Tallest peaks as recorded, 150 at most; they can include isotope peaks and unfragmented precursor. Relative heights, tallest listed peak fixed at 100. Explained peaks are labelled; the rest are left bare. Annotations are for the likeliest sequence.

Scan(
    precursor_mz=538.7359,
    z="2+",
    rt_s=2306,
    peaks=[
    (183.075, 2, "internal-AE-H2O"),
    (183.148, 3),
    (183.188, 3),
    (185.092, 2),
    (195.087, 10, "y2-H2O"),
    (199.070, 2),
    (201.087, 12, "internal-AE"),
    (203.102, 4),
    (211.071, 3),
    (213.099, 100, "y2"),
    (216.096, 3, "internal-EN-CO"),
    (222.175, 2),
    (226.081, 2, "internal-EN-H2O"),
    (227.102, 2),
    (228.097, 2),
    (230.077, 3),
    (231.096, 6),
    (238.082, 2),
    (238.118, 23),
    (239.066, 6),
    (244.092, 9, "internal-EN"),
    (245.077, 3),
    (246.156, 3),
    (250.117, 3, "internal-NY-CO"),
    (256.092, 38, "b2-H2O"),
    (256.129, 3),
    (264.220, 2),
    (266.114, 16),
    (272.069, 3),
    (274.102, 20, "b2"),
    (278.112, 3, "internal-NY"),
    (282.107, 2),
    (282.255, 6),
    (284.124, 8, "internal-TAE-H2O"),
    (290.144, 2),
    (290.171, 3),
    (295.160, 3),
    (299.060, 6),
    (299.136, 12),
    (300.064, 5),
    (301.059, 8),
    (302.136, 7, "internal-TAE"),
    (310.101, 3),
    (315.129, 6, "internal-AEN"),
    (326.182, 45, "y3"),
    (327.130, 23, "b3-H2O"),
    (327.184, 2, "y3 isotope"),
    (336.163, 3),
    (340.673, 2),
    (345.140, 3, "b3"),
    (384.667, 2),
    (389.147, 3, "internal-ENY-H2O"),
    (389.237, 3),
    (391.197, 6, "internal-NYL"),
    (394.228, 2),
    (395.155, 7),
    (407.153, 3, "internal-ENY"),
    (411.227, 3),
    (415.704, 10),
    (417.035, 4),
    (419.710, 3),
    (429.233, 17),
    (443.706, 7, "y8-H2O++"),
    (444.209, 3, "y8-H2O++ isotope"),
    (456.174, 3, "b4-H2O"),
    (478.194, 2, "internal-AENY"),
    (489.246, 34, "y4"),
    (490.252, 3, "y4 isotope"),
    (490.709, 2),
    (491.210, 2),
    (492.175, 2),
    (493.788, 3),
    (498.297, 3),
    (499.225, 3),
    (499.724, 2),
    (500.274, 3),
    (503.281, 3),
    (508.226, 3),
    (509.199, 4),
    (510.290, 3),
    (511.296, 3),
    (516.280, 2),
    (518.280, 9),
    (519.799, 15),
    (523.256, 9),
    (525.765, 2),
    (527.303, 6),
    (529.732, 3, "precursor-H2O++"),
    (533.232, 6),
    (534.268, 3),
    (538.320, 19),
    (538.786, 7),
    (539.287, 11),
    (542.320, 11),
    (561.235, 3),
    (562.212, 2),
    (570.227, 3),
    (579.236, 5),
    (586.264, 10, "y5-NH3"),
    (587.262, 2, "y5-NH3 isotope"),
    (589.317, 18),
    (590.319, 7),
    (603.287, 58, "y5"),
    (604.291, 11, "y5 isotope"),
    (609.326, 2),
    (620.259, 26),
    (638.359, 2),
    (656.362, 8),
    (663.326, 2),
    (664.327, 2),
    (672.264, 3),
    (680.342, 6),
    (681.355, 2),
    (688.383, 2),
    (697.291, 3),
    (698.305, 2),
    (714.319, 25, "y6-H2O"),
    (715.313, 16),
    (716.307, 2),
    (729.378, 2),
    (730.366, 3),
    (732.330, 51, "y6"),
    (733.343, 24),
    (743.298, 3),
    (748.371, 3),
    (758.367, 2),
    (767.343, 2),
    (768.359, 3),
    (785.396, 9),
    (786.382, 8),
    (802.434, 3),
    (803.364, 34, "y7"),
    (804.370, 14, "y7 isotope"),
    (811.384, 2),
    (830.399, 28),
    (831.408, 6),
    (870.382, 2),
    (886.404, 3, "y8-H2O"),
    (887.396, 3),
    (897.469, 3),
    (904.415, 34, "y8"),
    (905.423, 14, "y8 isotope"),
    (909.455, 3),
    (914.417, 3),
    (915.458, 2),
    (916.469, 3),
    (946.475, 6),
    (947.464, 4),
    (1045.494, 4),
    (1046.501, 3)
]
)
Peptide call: (+43.01)-ETAENYLGH
Estimated probability: 99%
Modifications: carbamylation on the N-terminus
Chemical formula: C45H65N13O18
Share of listed intensity explained: 51%
Bond coverage: 7 of 8
Source protein: Stress-70 protein, mitochondrial (HSPA9, P38646)
Species: Homo sapiens
Measured neutral mass: 1075.457 Da
Order taken from the database: G8-H9

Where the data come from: The sample was sourced from Homo sapiens. The sample: strain: BT-474; material: cultured breast cancer cells; extract: full proteome, hydrophilic strong anion exchange fractionation; fraction: 21. Which fragmentation method? HCD.